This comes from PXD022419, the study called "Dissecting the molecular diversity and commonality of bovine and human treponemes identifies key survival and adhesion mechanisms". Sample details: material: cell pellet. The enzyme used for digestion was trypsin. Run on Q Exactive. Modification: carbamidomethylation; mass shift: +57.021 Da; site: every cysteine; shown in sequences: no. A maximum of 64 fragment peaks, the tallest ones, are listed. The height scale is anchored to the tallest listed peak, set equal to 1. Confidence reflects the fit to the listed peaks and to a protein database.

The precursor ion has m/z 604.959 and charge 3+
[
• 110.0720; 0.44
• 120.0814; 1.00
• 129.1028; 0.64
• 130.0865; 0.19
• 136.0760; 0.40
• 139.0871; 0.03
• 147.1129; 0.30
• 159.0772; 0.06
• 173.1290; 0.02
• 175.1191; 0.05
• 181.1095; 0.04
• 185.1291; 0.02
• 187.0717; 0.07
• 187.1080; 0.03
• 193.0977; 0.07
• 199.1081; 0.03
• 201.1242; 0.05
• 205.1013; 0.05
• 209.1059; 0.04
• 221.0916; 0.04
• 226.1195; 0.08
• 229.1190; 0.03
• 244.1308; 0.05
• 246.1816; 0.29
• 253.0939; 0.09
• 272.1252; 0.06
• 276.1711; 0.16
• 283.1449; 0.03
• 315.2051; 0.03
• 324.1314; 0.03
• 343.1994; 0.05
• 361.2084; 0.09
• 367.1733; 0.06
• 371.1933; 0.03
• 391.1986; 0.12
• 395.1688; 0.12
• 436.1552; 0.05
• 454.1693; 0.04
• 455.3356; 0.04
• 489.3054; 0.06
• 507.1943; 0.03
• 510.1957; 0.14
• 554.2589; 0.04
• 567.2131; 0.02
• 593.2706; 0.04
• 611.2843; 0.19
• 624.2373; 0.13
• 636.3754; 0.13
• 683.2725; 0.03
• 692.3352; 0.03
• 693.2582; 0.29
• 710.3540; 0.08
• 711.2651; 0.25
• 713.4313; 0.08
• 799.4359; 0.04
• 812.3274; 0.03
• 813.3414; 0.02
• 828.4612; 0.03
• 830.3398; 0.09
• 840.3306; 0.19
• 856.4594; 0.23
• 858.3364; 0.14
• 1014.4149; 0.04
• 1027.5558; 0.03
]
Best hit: DAAHDGGSFVGYFKDVK
ID confidence: 99%
PTMs: none
Monoisotopic mass: 1811.8479 Da
Share of listed intensity explained: 82%
Cleavages seen: 14 of 16
From protein: Flagellar filament outer layer protein (HMPREF9195_02104, A0AA87TE87)
Residues: 264-280
Peak assignments:
120.0814 → Imm-F
129.1028 → y1-H2O
110.0720 → Imm-H
136.0760 → Imm-Y
147.1129 → y1
246.1816 → y2
693.2582 → b8-H2O
711.2651 → b8
856.4594 → y7
840.3306 → b9-H2O
130.0865 → y1-NH3
276.1711 → int. FK
858.3364 → b9
510.1957 → b5
624.2373 → b7
636.3754 → y5
395.1688 → b4
391.1986 → int. FKD
361.2084 → y3
830.3398 → a9
253.0939 → int. HD
187.0717 → b2
193.0977 → int. GY-CO
159.0772 → a2
367.1733 → a4
489.3054 → y4
244.1308 → int. KD
343.1994 → y3-H2O
221.0916 → int. GY
554.2589 → int. YFKD
799.4359 → y6
181.1095 → y3 2+
683.2725 → a8
324.1314 → int. AHD
567.2131 → b6